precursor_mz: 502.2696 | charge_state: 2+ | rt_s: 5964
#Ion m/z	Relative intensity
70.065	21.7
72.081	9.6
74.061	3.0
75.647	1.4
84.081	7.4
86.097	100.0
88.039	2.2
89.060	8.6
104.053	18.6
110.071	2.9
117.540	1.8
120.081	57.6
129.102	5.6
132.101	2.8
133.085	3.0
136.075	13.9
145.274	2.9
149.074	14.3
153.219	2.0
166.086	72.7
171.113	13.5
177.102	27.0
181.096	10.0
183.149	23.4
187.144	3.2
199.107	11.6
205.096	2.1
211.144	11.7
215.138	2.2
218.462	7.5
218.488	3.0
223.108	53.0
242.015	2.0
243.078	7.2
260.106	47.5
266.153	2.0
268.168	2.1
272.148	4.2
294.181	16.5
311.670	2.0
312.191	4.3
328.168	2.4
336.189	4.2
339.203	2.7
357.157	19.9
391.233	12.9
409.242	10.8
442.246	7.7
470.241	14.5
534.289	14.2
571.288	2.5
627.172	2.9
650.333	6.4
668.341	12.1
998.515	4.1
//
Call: MQPIPTIGF (confident, 99%)
Modified residues: none
Formula: C47H74N10O12S
Calculated monoisotopic mass: 1002.5208 Da
Intensity explained: 79%
Ions assigned: 86.097 L/I immonium; 166.086 y1; 120.081 F immonium; 223.108 y2; 260.106 b2; 183.149 internal PI-28; 70.065 P immonium; 357.157 b3; 104.053 M immonium; 294.181 internal IPT-18; 470.241 b4; 534.289 y5; 171.113 internal IG; 668.341 b6; 211.144 internal PI; 199.107 internal PT; 409.242 internal PIPT; 181.096 internal PT-18; 442.246 a4; 243.078 b2-17; 650.333 b6-18; 312.191 internal IPT; 336.189 y3; 187.144 internal TI-28; 74.061 T immonium; 339.203 internal QPI; 215.138 internal TI; 205.096 y2-18

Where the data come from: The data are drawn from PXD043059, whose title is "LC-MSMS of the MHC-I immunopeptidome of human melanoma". Derived from Homo sapiens. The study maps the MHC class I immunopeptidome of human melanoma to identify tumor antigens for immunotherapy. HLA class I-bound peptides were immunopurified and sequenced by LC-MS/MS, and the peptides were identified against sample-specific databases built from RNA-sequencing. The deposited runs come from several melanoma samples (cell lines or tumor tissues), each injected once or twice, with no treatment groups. Conditions of this sample: extract: MHC class I immunoprecipitated peptides. The spectra come from peptides that were not subjected to protease digestion. Instrument for these spectra: orbitrap.